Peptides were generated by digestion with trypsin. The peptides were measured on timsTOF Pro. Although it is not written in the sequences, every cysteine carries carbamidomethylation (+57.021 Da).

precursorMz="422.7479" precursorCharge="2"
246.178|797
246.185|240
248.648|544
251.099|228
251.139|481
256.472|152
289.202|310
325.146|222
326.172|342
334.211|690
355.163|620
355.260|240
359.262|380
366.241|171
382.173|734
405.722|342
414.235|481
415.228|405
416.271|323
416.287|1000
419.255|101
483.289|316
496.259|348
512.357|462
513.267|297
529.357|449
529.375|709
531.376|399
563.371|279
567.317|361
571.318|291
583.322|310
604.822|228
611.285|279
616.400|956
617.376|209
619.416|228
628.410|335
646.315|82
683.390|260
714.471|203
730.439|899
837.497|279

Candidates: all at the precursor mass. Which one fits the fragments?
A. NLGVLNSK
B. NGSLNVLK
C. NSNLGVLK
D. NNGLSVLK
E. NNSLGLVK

Pick E, NNSLGLVK.

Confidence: 99%
Ions assigned:
y4	416.287
y6	616.400
y7	730.439
y2	246.178
y5	529.375
prec-NH3++	414.235
y3	359.262